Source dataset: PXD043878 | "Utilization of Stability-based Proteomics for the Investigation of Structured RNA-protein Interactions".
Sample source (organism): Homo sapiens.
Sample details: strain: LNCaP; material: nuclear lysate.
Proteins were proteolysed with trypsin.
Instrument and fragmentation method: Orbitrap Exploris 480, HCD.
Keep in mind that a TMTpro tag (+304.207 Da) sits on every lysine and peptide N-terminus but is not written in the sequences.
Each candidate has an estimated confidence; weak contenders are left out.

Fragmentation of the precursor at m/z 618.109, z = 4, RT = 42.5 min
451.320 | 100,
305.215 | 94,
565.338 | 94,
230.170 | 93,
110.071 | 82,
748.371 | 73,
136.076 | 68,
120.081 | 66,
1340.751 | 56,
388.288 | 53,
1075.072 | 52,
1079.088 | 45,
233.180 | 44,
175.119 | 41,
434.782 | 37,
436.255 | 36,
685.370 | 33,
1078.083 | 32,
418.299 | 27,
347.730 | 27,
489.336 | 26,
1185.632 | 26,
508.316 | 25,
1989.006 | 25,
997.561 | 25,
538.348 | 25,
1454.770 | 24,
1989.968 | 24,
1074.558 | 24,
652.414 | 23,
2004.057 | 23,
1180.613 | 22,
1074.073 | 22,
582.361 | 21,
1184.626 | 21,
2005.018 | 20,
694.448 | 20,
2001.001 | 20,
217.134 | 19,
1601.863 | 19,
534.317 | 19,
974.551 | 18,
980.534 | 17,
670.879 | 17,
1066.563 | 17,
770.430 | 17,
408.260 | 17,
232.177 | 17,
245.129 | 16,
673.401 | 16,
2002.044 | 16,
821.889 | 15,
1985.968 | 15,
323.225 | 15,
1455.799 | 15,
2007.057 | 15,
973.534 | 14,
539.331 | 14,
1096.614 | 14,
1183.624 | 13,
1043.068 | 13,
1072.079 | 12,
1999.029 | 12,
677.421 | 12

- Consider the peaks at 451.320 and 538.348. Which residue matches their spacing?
  The separation is 87.028, consistent with serine (S) at residue mass 87.032.

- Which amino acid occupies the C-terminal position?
  Lysine, K.

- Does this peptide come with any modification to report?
  The answer is no.

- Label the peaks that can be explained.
  451.320  y_1
538.348  y_2
694.448  y_3
347.730  y_3 2+
997.561  y_6
1340.751  y_9
670.879  y_9 2+
1601.863  y_11
436.255  b_1
434.782  b_2 2+
508.316  b_3 2+
565.338  b_4 2+
677.421  y_3-NH3
980.534  y_6-NH3
408.260  a_1
120.081  imm. F
305.215  whole tag

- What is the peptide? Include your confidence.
  1. MKFNPFVTSDRSK (confidence 0.99)